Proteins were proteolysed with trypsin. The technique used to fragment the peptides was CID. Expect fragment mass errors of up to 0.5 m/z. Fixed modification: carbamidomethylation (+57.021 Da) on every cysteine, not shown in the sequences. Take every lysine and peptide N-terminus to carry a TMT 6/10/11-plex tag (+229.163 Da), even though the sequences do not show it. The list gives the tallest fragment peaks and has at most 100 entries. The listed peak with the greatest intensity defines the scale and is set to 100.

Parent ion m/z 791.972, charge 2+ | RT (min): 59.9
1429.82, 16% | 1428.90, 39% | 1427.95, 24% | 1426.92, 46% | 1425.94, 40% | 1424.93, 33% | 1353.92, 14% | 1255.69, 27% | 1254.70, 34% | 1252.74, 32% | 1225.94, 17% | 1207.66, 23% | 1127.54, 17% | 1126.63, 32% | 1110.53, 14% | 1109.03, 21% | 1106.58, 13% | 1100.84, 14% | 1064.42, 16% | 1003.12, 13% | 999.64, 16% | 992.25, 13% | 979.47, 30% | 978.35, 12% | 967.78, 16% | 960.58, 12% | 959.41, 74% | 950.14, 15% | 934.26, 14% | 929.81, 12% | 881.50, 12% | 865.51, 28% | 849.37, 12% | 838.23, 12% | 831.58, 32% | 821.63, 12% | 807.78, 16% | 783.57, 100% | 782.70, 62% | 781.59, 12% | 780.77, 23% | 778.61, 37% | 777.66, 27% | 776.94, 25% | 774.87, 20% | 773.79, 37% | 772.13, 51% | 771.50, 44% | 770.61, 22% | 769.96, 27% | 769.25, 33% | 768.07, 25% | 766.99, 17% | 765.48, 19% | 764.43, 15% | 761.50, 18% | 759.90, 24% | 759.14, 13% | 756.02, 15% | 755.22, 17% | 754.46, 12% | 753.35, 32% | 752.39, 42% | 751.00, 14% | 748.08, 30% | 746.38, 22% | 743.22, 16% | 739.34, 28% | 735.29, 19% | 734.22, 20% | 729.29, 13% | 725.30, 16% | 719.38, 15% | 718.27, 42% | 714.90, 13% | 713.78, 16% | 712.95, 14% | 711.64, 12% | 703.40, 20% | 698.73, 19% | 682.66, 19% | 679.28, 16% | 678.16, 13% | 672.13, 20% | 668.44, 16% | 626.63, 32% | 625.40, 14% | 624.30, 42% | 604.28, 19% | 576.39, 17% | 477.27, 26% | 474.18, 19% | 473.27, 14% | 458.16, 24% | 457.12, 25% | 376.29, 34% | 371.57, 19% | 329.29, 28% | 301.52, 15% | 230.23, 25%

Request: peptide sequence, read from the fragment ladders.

Precursor (2+) at m/z 791.972: neutral mass 1581.929 Da.

y series | from C-terminus | start H2O + H+ (19.018):
y1 376.29: +357.27 = K(+229.16)
y2 477.27: +100.98 = T
y3 624.30: +147.03 = F
y4 752.39: +128.09 = Q
y5 865.51: +113.12 = L/I
y6 979.47: +113.96 = N
y7 1126.63: +147.16 = F
y8 1254.70: +128.07 = Q
From the last y ion to the intact peptide (MH+): 328.24 = V with the terminal +229.16

The b ladder begins at 1.007 (a proton) and is read from the N-terminus:
b1 329.29: +328.28 = V with the terminal +229.16
b2 457.12: +127.83 = Q
b3 604.28: +147.16 = F
b4 718.27: +113.99 = N
b5 831.58: +113.31 = L/I
b6 959.41: +127.83 = Q
b7 1106.58: +147.17 = F
b8 1207.66: +101.08 = T
Delta mass, final b ion to full peptide (MH+ minus water): 357.27 = K(+229.16)

matched_peptide = VQFNLQFTK; calculated_mass = 1581.928 Da. These steps cannot tell L from I.

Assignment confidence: high, 99%
Peak identities: {"329.29": "b1", "376.29": "y1", "457.12": "b2", "477.27": "y2", "576.39": "a3", "604.28": "b3", "624.30": "y3", "625.40": "y3 13C", "718.27": "b4", "719.38": "b4 13C", "752.39": "y4", "782.70": "precursor-H2O²⁺", "831.58": "b5", "865.51": "y5", "959.41": "b6", "960.58": "b6 13C", "979.47": "y6", "1106.58": "b7", "1126.63": "y7", "1127.54": "y7 13C", "1207.66": "b8", "1254.70": "y8", "1255.69": "y8 13C"}